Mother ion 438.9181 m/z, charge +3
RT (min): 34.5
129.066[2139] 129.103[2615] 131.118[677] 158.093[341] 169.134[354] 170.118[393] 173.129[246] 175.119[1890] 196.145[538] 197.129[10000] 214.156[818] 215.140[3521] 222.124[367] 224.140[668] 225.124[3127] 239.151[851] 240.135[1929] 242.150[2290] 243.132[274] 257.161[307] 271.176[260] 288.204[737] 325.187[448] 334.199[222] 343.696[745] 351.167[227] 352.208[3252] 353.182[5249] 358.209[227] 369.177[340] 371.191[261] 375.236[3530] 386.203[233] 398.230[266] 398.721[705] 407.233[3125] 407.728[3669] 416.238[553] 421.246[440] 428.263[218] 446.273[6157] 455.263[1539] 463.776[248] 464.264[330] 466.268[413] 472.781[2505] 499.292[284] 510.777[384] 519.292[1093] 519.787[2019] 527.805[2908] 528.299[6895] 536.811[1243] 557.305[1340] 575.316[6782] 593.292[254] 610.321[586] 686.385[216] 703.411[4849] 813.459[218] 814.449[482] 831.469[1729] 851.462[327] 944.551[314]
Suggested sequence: EIQLQKEASLR
ID confidence: 0.99
Modifications: none; Chemical formula: C56H99N17O19; Theoretical neutral mass: 1313.7303 Da; Precursor error: +1.6 ppm; Explained intensity: 71%; From protein: Cyclin-dependent kinase 16 (CDK16, Q00536); Neutral mass: 1313.732 Da; Residues whose order the peaks leave open: E1-I2
Peaks accounted for:
  158.09 y1-NH3
  175.12 y1
  214.16 int. IQ-CO
  215.14 a2
  225.12 b2-H2O
  242.15 int. IQ
  243.13 b2
  257.16 int. QK
  271.18 y2-NH3
  288.20 y2
  343.70 y6-NH3²⁺
  352.21 y6²⁺
  353.18 b3-H2O
  358.21 y3-NH3
  371.19 b3
  375.24 y3
  386.20 int. QKE
  407.23 y7-H2O²⁺
  407.73 y7-NH3²⁺
  416.24 y7²⁺
  428.26 y4-H2O
  446.27 y4
  463.78 y8-H2O²⁺
  464.26 y8-NH3²⁺
  466.27 b4-H2O
  472.78 y8²⁺
  499.29 int. LQKE
  527.81 y9-H2O²⁺
  528.30 y9-NH3²⁺
  536.81 y9²⁺
  557.31 y5-H2O
  575.32 y5
  686.39 y6-NH3
  703.41 y6
  813.46 y7-H2O
  814.45 y7-NH3
  831.47 y7
  851.46 b7-H2O
  944.55 y8

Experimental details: The sample comes from Homo sapiens. Protease for the digest: trypsin. Fragmentation | HCD.